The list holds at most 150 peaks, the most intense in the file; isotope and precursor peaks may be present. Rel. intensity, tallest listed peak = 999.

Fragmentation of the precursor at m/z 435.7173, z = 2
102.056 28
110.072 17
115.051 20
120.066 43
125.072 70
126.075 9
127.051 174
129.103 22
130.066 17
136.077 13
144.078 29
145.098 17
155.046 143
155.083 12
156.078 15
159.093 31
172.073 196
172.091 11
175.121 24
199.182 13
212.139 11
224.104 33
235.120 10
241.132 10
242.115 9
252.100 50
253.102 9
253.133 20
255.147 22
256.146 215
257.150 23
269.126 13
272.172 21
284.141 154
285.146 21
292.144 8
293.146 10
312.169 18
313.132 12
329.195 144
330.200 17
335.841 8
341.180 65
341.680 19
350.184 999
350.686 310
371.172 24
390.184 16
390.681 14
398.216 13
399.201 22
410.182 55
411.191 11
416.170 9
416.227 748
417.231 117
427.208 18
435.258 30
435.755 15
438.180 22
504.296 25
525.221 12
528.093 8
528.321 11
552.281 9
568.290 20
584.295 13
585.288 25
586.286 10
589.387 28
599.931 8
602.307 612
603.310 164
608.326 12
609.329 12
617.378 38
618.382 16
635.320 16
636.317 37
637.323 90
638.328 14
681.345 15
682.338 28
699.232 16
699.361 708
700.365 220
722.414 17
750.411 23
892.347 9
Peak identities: 175.121 is y1+ +R; 272.172 is y2+ +P; 329.195 is y3+ +G; 416.227 is y4+ +S; 602.307 is y5+ +W; 699.361 is y6+ +P; 350.184 is y6++; 172.073 is b2+ +GN; 269.126 is b3+ +P; 255.147 is y2-NH3+; 312.169 is y3-NH3+; 398.216 is y4-H2O+; 399.201 is y4-NH3+; 584.295 is y5-H2O+; 293.146 is y5-NH3++; 681.345 is y6-H2O+; 682.338 is y6-NH3+; 341.180 is y6-H2O++; 155.046 is b2-NH3+; 252.100 is b3-NH3+; 438.180 is b4-NH3+; 144.078 is a2+; 241.132 is a3+; 155.083 is internal-GP; 224.104 is internal-SGP-H2O; 242.115 is internal-SGP; 256.146 is internal-PW-CO; 284.141 is internal-PW; 371.172 is internal-PWS; 159.093 is imm. W; 253.102 is b3-NH3+ M+1; 257.150 is internal-PW-CO M+1; 285.146 is internal-PW M+1; 330.200 is y3+ M+1; 341.680 is y6-H2O++ M+1; 350.686 is y6++ M+1; 417.231 is y4+ M+1; 603.310 is y5+ M+1; 700.365 is y6+ M+1
Potential peptides:
1) GNPWSGPR (very strong)
PTMs: none
Chemical formula: C38H55N13O11
Explained intensity: 82%
Backbone bonds with an ion: 6 of 7
Order taken from the database: G1-N2

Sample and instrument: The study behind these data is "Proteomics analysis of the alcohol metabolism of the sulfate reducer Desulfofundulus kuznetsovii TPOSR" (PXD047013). The sample originates from Desulfofundulus sp. TPOSR. Recorded for this sample: strain: TPOSR (DSM 110707); genome: GCF_011393055.1; material: cells; treatment: methanol (20 mM) as electron donor; time: mid-exponential phase. Peptides were generated by digestion with trypsin. The measurements used Orbitrap Exploris 480 as the mass spectrometer and HCD for fragmentation.